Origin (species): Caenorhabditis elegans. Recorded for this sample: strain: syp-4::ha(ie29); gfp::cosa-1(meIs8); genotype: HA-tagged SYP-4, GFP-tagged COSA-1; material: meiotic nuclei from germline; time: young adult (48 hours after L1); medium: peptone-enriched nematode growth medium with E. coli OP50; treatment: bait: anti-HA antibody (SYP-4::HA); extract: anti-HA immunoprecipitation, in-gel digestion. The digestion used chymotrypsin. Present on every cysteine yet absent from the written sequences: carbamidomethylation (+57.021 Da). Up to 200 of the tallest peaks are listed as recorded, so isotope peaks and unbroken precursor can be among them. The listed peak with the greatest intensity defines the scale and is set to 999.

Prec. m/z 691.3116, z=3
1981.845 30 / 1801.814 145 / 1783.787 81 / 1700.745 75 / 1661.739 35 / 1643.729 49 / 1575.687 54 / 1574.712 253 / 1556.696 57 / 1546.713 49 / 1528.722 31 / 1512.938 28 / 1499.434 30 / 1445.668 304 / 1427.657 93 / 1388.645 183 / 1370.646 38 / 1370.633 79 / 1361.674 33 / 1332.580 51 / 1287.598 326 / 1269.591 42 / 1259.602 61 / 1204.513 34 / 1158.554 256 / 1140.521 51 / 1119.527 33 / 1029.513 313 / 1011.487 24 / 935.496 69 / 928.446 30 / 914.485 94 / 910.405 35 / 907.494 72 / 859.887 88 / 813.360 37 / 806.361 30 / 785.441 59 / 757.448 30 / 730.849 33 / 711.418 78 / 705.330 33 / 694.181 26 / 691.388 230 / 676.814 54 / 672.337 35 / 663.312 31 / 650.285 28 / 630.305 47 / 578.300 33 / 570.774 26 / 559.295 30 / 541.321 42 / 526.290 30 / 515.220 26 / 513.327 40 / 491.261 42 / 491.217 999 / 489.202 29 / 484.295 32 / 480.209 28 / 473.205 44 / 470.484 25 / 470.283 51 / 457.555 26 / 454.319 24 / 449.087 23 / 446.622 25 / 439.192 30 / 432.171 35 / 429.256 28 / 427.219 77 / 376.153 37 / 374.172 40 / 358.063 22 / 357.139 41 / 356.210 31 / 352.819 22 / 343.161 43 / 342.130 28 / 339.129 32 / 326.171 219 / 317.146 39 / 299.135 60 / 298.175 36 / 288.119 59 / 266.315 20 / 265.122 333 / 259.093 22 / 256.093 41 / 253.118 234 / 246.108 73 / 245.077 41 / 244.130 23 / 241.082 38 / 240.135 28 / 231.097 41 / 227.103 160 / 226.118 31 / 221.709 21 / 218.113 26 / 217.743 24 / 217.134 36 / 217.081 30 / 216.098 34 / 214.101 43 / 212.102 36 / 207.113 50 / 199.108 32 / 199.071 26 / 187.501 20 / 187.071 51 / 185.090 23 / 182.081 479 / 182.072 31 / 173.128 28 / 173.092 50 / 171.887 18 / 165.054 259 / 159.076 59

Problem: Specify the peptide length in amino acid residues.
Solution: The peptide has 19 residues.

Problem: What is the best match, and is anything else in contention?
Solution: KNARAPFEDEETGESGTAY (confident)

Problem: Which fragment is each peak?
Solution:
mz,ion
159.076,internal TG
173.092,internal TA
182.081,y1
187.071,internal GE
199.071,internal ES-H2O
217.081,internal ES
226.118,b2-NH3
231.097,internal ET
241.082,internal EE-H2O
245.077,internal ED
246.108,internal SGT
253.118,y2
259.093,internal EE
288.119,internal ETG
317.146,internal SGTA
374.172,internal PFE
470.283,b4
480.209,y5-H2O
489.202,internal PFED
513.327,a5
541.321,b5
570.774,b10-H2O^2
757.448,a7
785.441,b7
859.887,b16^2
910.405,b17^2
914.485,b8
1029.513,b9
1158.554,b10
1259.602,a11
1269.591,b11-H2O
1287.598,b11
1370.633,b12-H2O
1388.645,b12
1427.657,b13-H2O
1445.668,b13
1546.713,a14
1556.696,b14-H2O
1574.712,b14
1643.729,b15-H2O
1661.739,b15
1700.745,b16-H2O
1801.814,b17-H2O